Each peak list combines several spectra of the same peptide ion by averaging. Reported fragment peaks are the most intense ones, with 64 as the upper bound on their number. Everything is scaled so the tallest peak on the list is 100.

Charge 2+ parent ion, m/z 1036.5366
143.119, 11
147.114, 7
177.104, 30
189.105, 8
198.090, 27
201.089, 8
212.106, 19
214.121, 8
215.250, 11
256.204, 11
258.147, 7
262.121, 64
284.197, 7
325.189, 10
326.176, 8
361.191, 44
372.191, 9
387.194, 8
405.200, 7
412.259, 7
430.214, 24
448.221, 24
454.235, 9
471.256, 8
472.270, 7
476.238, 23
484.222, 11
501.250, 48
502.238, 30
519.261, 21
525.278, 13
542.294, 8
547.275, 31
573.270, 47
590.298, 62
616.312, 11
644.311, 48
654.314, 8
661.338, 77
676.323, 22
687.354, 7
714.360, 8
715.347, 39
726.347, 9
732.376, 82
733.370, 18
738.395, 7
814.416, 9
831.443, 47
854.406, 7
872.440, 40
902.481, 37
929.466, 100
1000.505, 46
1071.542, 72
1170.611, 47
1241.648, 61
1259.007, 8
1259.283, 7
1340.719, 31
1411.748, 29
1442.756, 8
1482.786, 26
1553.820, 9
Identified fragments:
147.114  y1
177.104  a1
201.089  internal EA
214.121  internal AAA
258.147  y2-H2O
262.121  b2
325.189  internal AGPV
326.176  internal PVE
361.191  b3
387.194  y3-H2O
405.200  y3
430.214  b4-H2O
448.221  b4
476.238  y4
501.250  b5-H2O
519.261  b5
547.275  y5
590.298  b6
661.338  b7
676.323  y6
714.360  b8-H2O
732.376  b8
733.370  b8 isotope
831.443  b9
872.440  y8
902.481  b10
929.466  y9
1000.505  y10
1071.542  y11
1170.611  y12
1241.648  y13
1340.719  y14
1411.748  y15
1482.786  y16
1553.820  y17
Likeliest peptide: (cam)-FGVSAAAAVAVAAGPVEAAEEK
Chance of being right: 99%
Formula: C91H146N24O31; Monoisotopic mass: 2071.0586 Da; Explained intensity: 74%; Backbone bonds with an ion: 18 of 21; Source protein: Large ribosomal subunit protein bL12 (rplL, P0A7K2); Residues: 31-52; Species: Escherichia coli; Residues the ladder does not order: F1-G2, P15-V16

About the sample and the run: Material from Escherichia coli was analysed. Which fragmentation method? HCD.